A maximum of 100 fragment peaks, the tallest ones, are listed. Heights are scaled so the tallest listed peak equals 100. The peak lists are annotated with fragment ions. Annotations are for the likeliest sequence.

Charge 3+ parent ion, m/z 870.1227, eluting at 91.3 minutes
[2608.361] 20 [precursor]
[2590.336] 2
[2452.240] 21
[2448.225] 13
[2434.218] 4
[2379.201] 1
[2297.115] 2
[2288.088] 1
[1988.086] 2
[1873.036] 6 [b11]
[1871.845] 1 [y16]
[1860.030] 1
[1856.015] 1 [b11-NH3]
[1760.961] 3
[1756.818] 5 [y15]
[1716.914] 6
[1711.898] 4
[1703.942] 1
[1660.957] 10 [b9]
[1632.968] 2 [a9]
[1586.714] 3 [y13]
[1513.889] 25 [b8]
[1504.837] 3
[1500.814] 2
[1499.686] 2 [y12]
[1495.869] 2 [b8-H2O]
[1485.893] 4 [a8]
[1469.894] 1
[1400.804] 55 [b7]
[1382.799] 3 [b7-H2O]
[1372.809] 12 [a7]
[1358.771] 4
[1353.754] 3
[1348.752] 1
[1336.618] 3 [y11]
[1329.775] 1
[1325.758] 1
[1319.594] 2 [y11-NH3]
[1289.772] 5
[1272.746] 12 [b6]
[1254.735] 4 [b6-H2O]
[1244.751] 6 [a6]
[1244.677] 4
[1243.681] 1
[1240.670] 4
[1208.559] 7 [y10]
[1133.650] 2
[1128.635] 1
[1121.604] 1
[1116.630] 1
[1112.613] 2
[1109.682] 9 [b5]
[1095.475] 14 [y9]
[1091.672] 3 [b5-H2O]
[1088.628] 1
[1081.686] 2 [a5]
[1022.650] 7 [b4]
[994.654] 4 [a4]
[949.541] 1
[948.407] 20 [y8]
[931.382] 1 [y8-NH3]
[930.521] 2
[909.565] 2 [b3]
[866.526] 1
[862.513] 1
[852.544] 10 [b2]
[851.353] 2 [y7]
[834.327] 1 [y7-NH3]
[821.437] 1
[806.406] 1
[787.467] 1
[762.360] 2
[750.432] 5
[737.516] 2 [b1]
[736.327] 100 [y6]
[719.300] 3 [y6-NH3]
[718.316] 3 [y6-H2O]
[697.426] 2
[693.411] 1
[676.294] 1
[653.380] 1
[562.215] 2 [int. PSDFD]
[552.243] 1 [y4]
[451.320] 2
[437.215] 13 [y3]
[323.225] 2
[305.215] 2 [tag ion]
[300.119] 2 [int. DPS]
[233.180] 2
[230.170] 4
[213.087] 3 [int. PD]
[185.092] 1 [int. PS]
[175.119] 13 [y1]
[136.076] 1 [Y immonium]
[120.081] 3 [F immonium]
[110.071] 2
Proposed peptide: (+304.21)-K(+304.21)DGLSYQIFPDPSDFDR
Confidence: almost certain
Chemical formula: C106[13C]14H180N24[15N]4O36 | Matched intensity: 76% | Bond coverage: 14 of 16 | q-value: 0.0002 | Protein match: Protein LBH (Lbh, A0ABK0LJW8) | Protein positions: 39-55

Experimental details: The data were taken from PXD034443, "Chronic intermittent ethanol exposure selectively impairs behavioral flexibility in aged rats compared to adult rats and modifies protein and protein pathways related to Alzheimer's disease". The sample derives from Rattus norvegicus. Sample conditions: material: hippocampus; time: young adult (8 weeks old at start); tmt mix: ethanol gavage and water gavage rats; fraction: 5. Protease used: trypsin. Measured on Q Exactive HF.